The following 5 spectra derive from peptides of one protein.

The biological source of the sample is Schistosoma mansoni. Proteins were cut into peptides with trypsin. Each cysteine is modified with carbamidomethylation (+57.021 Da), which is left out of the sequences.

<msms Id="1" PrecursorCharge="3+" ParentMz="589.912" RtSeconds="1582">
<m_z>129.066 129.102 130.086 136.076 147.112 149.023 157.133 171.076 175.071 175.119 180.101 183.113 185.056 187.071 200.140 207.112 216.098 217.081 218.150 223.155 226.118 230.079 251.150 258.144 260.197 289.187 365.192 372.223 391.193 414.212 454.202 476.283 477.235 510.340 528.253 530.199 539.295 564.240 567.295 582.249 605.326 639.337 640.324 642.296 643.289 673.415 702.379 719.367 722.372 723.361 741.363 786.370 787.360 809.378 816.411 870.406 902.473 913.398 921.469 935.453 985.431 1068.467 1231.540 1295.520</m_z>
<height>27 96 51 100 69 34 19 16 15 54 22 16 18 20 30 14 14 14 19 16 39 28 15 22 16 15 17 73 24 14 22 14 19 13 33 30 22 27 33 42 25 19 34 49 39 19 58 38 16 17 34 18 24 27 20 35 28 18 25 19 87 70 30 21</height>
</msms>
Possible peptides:
1. AGESGAYM(+15.99)DEVNHTDR - 99%
Assignments: [(136.076, "Imm-Y"), (985.431, "y8"), (1068.467, "y9-64"), (175.119, "y1"), (642.296, "y5"), (870.406, "y7"), (741.363, "y6"), (528.253, "y4"), (1231.540, "y10-64"), (129.066, "b2"), (391.193, "y3"), (1295.520, "y10"), (216.098, "int. SGA")]

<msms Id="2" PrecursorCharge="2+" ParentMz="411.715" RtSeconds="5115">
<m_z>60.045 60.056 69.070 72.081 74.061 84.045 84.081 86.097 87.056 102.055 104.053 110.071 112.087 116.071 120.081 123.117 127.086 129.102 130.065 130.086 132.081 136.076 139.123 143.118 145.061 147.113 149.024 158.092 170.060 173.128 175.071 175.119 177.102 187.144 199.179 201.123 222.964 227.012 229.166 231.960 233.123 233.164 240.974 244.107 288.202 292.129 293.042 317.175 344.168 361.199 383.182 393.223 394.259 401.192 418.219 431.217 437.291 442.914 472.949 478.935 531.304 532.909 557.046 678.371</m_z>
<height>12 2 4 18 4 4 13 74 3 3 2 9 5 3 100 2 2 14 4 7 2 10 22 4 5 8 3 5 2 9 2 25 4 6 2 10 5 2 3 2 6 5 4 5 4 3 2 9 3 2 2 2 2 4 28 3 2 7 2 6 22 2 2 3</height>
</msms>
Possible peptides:
1. SGFLGWR - 99%
Assignments: [(120.081, "Imm-F"), (86.097, "Imm-L/I"), (418.219, "y3"), (175.119, "y1"), (531.304, "y4"), (60.045, "a1"), (145.061, "b2"), (244.107, "int. GW"), (158.092, "y1-17"), (112.087, "Imm-R-17"), (401.192, "y3-17"), (678.371, "y5"), (344.168, "y2-17"), (292.129, "b3"), (361.199, "y2")]

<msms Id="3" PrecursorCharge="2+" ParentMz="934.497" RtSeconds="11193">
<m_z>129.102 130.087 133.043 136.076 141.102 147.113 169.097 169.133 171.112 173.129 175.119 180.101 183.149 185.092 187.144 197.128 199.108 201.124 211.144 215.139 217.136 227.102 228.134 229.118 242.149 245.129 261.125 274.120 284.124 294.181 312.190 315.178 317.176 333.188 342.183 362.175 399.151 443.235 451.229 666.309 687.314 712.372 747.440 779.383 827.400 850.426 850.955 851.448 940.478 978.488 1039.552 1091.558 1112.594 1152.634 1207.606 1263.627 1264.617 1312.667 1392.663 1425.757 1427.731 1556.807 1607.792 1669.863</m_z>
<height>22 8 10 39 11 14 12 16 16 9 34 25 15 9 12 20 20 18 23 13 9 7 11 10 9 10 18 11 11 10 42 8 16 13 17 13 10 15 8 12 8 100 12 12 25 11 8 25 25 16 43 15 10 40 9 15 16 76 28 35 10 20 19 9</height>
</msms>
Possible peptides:
1. TPLMLCIVLDHLESAR - 90%
Assignments: [(712.372, "y6"), (1312.667, "y11"), (1039.552, "y9"), (312.190, "b3"), (1152.634, "y10"), (1425.757, "y12"), (175.119, "y1"), (827.400, "y7"), (940.478, "y8"), (211.144, "int. PL"), (199.108, "b2"), (201.124, "int. LD-28"), (342.183, "int. PLM"), (171.112, "a2"), (183.149, "int. PL-28"), (443.235, "b4"), (333.188, "y3"), (274.120, "int. LC"), (294.181, "b3-18"), (133.043, "Imm-C(cam)"), (229.118, "int. LD"), (1669.863, "y14"), (315.178, "y3-18")]

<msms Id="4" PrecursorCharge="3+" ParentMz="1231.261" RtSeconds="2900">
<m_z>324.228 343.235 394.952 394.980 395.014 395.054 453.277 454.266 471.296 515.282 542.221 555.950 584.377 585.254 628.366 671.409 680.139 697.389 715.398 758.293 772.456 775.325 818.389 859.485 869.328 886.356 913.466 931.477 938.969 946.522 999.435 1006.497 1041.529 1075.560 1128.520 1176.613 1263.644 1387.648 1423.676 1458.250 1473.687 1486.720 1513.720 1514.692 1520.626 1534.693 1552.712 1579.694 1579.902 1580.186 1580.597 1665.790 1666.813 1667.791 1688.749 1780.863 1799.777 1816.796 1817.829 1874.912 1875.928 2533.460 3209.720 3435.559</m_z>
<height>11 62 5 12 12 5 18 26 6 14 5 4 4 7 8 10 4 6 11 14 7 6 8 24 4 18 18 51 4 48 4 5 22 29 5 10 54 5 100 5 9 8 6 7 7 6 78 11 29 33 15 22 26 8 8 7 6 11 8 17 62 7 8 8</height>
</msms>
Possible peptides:
1. TDSPTTSKLPSDNQTDQPLLECSTESSTSLQPVK - 99%
Assignments: [(1423.676, "y13"), (1552.712, "y14"), (343.235, "y3"), (1875.928, "y17"), (1263.644, "y12"), (931.477, "b9"), (946.522, "y9"), (1075.560, "y10"), (454.266, "y4-17"), (859.485, "y8"), (1665.790, "y15"), (913.466, "b9-18"), (515.282, "int. PTTSK"), (1816.796, "b17"), (324.228, "int. PLL"), (671.409, "y6"), (1176.613, "y11"), (628.366, "int. PTTSKL"), (818.389, "b8"), (1688.749, "b16"), (585.254, "b6-18"), (772.456, "y7"), (1534.693, "y14-18"), (1799.777, "b17-17"), (471.296, "y4"), (542.221, "int. PSDNQ"), (584.377, "y5")]

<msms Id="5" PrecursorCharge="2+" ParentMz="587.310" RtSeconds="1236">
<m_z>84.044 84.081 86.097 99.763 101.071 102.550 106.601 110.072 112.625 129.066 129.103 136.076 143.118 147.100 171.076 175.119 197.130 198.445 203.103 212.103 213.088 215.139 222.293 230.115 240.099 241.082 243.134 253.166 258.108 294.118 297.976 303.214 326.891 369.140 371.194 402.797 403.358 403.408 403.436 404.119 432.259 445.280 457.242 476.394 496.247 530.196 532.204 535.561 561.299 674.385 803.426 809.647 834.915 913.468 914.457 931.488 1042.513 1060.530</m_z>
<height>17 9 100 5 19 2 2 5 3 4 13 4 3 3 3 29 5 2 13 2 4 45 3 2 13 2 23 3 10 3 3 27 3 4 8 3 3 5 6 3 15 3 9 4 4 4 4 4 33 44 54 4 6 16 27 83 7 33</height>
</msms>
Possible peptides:
1. IEQELEEKR - 99%
Assignments: [(86.097, "Imm-L/I"), (931.488, "y7"), (803.426, "y6"), (215.139, "a2"), (674.385, "y5"), (1060.530, "y8"), (561.299, "y4"), (175.119, "y1"), (303.214, "y2"), (914.457, "y7-17"), (243.134, "b2"), (101.071, "Imm-Q"), (84.044, "Imm-E-18"), (913.468, "y7-18"), (432.259, "y3"), (240.099, "int. EQ-18"), (258.108, "int. EQ"), (84.081, "Imm-K-17"), (457.242, "y7-18(2+)"), (371.194, "b3"), (1042.513, "y8-18"), (230.115, "int. EQ-28")]

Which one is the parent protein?
ANK_REP_REGION domain-containing protein (A0A3Q0KJ74).

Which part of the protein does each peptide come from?
TPLMLCIVLDHLESAR (44-59), AGESGAYMDEVNHTDR (182-197), SGFLGWR (268-274), TDSPTTSKLPSDNQTDQPLLECSTESSTSLQPVK (512-545), IEQELEEKR (658-666).

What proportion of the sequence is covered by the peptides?
82 of 685 residues, which is 12%.